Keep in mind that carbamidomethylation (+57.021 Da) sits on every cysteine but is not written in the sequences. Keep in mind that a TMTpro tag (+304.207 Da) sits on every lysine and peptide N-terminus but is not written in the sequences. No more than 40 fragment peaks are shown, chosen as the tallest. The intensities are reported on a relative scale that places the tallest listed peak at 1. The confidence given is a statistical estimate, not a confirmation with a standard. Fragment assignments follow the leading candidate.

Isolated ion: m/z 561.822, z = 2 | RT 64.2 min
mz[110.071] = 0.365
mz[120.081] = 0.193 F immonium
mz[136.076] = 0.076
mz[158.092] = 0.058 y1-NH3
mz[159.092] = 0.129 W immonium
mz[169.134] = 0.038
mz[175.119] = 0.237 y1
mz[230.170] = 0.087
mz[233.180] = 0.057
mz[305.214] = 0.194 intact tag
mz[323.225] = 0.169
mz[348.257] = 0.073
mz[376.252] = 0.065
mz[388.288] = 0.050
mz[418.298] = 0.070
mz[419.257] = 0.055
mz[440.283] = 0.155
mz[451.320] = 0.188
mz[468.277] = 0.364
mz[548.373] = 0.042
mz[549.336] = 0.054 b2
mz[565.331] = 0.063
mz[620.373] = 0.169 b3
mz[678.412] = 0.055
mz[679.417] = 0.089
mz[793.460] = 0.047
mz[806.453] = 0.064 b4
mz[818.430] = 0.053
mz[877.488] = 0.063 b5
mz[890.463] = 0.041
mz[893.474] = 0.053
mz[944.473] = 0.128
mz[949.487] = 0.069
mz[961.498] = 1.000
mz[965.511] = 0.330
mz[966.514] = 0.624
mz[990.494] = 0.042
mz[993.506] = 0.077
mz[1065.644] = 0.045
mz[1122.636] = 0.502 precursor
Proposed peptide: PFAWAAR [leaning]

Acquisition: The sample was taken from Rattus norvegicus. Recorded for this sample: material: hippocampus; time: aged (70 weeks old at start); tmt mix: ethanol gavage and water gavage rats; fraction: 21. Enzyme used for proteolysis: trypsin. Which instrument? Q Exactive HF.